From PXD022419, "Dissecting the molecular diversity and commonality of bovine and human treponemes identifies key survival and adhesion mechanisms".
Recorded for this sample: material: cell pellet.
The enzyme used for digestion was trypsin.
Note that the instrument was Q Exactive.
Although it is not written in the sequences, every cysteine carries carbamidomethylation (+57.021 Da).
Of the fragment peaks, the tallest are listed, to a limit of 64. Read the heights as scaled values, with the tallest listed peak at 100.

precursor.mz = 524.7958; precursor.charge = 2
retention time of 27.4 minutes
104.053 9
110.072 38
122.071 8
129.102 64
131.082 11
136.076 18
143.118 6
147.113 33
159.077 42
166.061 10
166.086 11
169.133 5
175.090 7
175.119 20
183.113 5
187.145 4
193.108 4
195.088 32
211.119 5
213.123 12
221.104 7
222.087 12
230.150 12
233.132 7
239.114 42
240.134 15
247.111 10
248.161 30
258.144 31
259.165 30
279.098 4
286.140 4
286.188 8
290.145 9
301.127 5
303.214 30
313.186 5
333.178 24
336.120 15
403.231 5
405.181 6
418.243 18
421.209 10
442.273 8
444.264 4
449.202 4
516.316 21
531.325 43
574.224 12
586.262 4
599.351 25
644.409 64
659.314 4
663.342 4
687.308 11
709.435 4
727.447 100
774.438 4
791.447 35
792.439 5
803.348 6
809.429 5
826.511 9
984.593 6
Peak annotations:
ion	m/z
y1	147.11
y2	303.21
y3	418.24
y4	531.33
y5	644.41
y6	791.45
b2	159.08
b3	258.14
b4	405.18
y1-H2O	129.10
y2-NH3	286.19
y6-CH4SO	727.45
y7-CH4SO	826.51
b3-H2O	240.13
a2	131.08
a3	230.15
imm(M)	104.05
Top candidate: TGVM(ox)LIDRK, confident
PTMs: oxidation on M4; Monoisotopic mass: 1047.5747 Da; Matched intensity: 50%; Bonds covered: 7 of 8; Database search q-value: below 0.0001; From protein: Ferritin (ftnA, A0A0B7GY71); Protein positions: 148-156; Order taken from the database: T1-G2